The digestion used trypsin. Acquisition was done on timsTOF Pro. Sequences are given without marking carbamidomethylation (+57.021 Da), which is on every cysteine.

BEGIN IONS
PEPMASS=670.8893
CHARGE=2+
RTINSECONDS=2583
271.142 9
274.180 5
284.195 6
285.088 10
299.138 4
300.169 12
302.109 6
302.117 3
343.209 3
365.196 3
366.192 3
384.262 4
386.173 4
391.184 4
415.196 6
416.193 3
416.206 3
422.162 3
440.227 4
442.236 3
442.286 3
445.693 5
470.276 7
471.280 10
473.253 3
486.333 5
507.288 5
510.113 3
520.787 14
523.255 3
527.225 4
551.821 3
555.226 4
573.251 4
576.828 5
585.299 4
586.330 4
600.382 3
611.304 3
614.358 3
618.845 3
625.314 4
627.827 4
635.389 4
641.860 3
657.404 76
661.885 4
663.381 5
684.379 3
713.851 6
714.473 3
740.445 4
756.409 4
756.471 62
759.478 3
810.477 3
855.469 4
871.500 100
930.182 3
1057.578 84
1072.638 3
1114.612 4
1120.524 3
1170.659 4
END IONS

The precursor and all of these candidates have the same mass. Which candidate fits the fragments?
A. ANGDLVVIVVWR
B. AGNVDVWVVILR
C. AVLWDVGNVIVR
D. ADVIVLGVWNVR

C, AVLWDVGNVIVR. A count of matched b and y ions gives 0 for A, 0 for B, 11 for C and 0 for D.

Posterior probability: 99%
Assignments: VGN internal = 271.142 | b3 = 284.195 | LW internal = 300.169 | LWD internal = 415.196 | b4 = 470.276 | y4 = 486.333 | y9-NH3(2+) = 520.787 | y10-H2O(2+) = 576.828 | b5 = 585.299 | y5 = 600.382 | y6 = 657.404 | precursor-H2O(2+) = 661.885 | b6 = 684.379 | y7 = 756.471 | y8 = 871.500 | y9 = 1057.578 | y10 = 1170.659